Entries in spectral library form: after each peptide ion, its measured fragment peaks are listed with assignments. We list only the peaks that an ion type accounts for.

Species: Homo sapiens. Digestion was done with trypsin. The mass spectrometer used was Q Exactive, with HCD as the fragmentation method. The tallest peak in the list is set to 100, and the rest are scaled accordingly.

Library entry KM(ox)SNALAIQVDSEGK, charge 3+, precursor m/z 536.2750
x=129.102 y=100 (y_1-H2O)
x=130.086 y=16 (y_1-NH3)
x=147.113 y=42 (y_1)
x=186.124 y=15 (y_2-H2O)
x=187.108 y=17 (y_2-NH3)
x=204.134 y=63 (y_2)
x=315.166 y=16 (y_3-H2O)
x=341.221 y=12 (int(IQV))
x=420.210 y=59 (y_4)
x=548.248 y=48 (b_5)
x=634.305 y=61 (y_6)
x=661.339 y=17 (b_6)
x=668.369 y=12 (b_7-CH4SO)
x=732.370 y=45 (b_7)
x=745.340 y=35 (y_7-NH3)
x=762.363 y=35 (y_7)
Posterior probability: 99%

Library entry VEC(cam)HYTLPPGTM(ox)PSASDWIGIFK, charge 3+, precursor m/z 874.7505
x=185.093 y=10 (int(PS))
x=252.134 y=14 (int(PPG))
x=294.182 y=67 (y_2)
x=298.098 y=15 (int(C(cam)H))
x=301.129 y=13 (int(HY))
x=353.182 y=13 (int(PPGT))
x=389.147 y=11 (b_3)
x=458.189 y=26 (int(PSASD))
x=464.287 y=56 (y_4)
x=498.211 y=12 (a_4)
x=500.218 y=28 (int(PPGTM(ox)))
x=526.207 y=20 (b_4)
x=577.371 y=23 (y_5)
x=610.816 y=12 (y_11²⁺)
x=644.265 y=16 (int(PSASDW))
x=661.278 y=15 (a_5)
x=689.273 y=32 (b_5)
x=763.449 y=29 (y_6)
x=772.308 y=45 (b_6-H2O)
x=790.318 y=37 (b_6)
x=828.424 y=10 (y_16-CH4SO²⁺)
x=828.921 y=13 (y_16-CH4SO²⁺ iso1)
x=860.415 y=12 (y_16²⁺)
x=885.393 y=65 (b_7-H2O)
x=903.402 y=85 (b_7)
x=965.512 y=22 (y_8)
x=1000.453 y=11 (b_8)
x=1036.547 y=22 (y_9)
x=1123.583 y=25 (y_10)
x=1220.633 y=100 (y_11)
Posterior probability: 99%

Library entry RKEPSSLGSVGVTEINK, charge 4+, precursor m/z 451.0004
x=129.102 y=100 (y_1-H2O)
x=130.086 y=20 (y_1-NH3)
x=147.113 y=37 (y_1)
x=240.134 y=18 (int(SLG-H2O))
x=244.129 y=36 (y_2-NH3)
x=258.145 y=19 (int(SLG))
x=261.155 y=83 (y_2)
x=374.240 y=65 (y_3)
x=414.243 y=22 (b_3)
x=462.749 y=38 (b_9-H2O²⁺)
x=471.754 y=23 (b_9²⁺)
x=485.272 y=20 (y_4-H2O)
x=503.282 y=40 (y_4)
x=604.328 y=97 (y_5)
x=760.421 y=24 (y_7)
x=942.500 y=24 (b_9)
Posterior probability: 98%

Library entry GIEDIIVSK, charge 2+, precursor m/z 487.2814
x=72.082 y=4 (immonium V)
x=84.045 y=4 (immonium E-H2O)
x=84.081 y=5 (immonium K-NH3)
x=86.097 y=65 (immonium L/I)
x=102.055 y=7 (immonium E)
x=129.103 y=8 (y_1-H2O)
x=130.087 y=3 (y_1-NH3)
x=143.118 y=100 (a_2)
x=147.113 y=6 (y_1)
x=171.113 y=17 (b_2)
x=199.181 y=2 (int(II-CO))
x=201.124 y=2 (int(DI-CO))
x=216.134 y=3 (y_2-H2O)
x=227.066 y=2 (int(ED-H2O))
x=227.175 y=3 (int(II))
x=229.118 y=5 (int(DI))
x=234.145 y=18 (y_2)
x=245.077 y=8 (int(ED))
x=333.213 y=13 (y_3)
x=340.150 y=2 (int(IED-H2O))
x=342.201 y=5 (int(DII))
x=358.160 y=14 (int(IED))
x=446.297 y=5 (y_4)
x=471.244 y=5 (int(IEDI))
x=559.379 y=3 (y_5)
x=674.411 y=3 (y_6)
x=803.446 y=6 (y_7)
Posterior probability: 99%

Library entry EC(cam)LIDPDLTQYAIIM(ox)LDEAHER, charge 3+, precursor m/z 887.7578
x=199.181 y=11 (int(LI-CO))
x=213.087 y=61 (int(DP))
x=215.140 y=11 (int(LT))
x=227.176 y=10 (int(LI))
x=272.070 y=100 (b_2-H2O)
x=290.081 y=82 (b_2)
x=326.172 y=29 (int(IDP))
x=328.114 y=32 (int(DPD))
x=342.202 y=20 (int(LID))
x=385.155 y=56 (b_3-H2O)
x=403.165 y=36 (b_3)
x=512.256 y=12 (y_4)
x=641.294 y=39 (y_5)
x=869.406 y=32 (y_7)
x=1016.442 y=24 (y_8)
x=1065.532 y=61 (y_9-CH4SO)
x=1129.521 y=30 (y_9)
x=1178.610 y=23 (y_10-CH4SO)
x=1179.605 y=29 (y_10-CH4SO iso1)
x=1242.593 y=23 (y_10)
x=1249.653 y=33 (y_11-CH4SO)
x=1313.645 y=26 (y_11)
x=1412.712 y=33 (y_12-CH4SO)
x=1476.704 y=12 (y_12)
x=1604.779 y=12 (y_13)
x=1641.815 y=12 (y_14-CH4SO)
Posterior probability: 99%

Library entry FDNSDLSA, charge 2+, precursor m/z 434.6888
x=86.097 y=100 (immonium L/I)
x=87.056 y=16 (immonium N)
x=88.040 y=11 (immonium D)
x=90.056 y=58 (y_1)
x=120.081 y=88 (immonium F)
x=159.077 y=18 (y_2-H2O)
x=177.087 y=58 (y_2)
x=184.072 y=5 (int(NS-H2O))
x=201.124 y=7 (int(LS))
x=202.083 y=14 (int(NS))
x=230.078 y=8 (int(DN))
x=235.108 y=8 (a_2)
x=263.103 y=13 (b_2)
x=299.100 y=7 (int(DNS-H2O))
x=317.108 y=12 (int(DNS))
x=377.146 y=7 (b_3)
x=432.137 y=3 (int(DNSD))
x=464.178 y=3 (b_4)
x=561.192 y=5 (b_5-H2O)
x=579.205 y=7 (b_5)
Posterior probability: 99%